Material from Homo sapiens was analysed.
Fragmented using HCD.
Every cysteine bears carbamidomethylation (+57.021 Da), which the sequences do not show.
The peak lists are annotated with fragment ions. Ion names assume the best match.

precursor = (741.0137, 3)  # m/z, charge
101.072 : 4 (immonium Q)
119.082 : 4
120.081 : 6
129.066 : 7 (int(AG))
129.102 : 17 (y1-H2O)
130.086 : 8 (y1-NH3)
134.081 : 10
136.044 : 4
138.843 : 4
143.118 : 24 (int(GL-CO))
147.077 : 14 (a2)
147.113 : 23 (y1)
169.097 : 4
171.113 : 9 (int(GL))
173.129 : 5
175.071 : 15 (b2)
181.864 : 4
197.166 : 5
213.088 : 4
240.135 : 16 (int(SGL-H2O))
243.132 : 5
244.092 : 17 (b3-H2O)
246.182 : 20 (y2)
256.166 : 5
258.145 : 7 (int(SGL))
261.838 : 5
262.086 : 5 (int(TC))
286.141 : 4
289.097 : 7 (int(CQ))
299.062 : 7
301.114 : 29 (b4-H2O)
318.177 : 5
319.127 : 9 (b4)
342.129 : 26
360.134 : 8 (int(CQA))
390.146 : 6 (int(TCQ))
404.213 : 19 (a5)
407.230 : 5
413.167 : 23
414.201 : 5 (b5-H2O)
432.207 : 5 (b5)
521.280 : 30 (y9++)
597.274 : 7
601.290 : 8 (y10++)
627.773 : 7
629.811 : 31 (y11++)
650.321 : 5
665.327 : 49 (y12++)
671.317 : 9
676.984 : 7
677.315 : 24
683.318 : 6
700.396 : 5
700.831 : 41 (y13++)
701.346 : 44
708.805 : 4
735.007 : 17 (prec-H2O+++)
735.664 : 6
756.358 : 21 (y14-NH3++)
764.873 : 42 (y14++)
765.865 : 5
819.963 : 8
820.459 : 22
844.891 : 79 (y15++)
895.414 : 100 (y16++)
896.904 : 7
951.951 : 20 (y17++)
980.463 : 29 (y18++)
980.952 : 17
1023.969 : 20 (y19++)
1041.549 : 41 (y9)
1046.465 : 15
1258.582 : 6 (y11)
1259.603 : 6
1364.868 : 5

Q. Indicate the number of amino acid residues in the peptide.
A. 21 residues.

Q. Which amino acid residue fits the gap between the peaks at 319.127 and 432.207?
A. Observed difference: 113.080. Matching residue: leucine or isoleucine (L/I). Residue mass: 113.084.

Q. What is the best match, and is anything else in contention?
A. {"SSSGLTCQAAGCPPGRVCEVK": "99%"}

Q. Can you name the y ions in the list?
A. y1, y2, y9, y10, y11, y12, y13, y14, y15, y16, y17, y18 and y19.

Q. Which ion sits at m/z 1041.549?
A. Ion: y9. m/z: 1041.549. Corresponds to the last 9 residues (PPGRVCEVK), charge 1+.

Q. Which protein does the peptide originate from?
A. IgGFc-binding protein (FCGBP, Q9Y6R7), residues 5202 to 5222.